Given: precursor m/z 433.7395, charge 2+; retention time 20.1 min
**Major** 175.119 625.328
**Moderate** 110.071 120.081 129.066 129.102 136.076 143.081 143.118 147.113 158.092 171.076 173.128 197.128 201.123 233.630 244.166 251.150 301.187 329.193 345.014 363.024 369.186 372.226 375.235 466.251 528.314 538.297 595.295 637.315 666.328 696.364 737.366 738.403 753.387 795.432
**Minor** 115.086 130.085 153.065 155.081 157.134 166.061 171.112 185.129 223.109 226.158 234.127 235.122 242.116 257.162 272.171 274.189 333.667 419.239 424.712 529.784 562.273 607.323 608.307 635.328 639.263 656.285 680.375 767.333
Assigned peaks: 175.119 [y1+] | 274.189 [y2+] | 375.235 [y3+] | 538.297 [y4+] | 625.328 [y5+] | 738.403 [y6+] | 795.432 [y7+] | 129.066 [b2+] | 158.092 [y1-NH3+] | 257.162 [y2-NH3+] | 607.323 [y5-H2O+] | 608.307 [y5-NH3+] | 136.076 [Y immonium]
Rank 1: AGLSYTVR
Probability: 99%
Formula: C38H63N11O12
Calculated monoisotopic mass: 865.4658 Da
Mass error: -1.5 ppm
Explained intensity: 35%
Bonds covered: 7 of 7
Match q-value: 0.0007
Protein: Collagen alpha-1(VII) chain (COL7A1, A0AAA9TK71)
Position in protein: 564-571
Observed mass: 865.464 Da

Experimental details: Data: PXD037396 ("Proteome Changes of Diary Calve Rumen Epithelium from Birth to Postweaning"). Organism: Bos taurus. Recorded for this sample: strain: Holstein; material: rumen epithelium. Protease used: trypsin. Data were collected with HCD fragmentation on Q Exactive HF.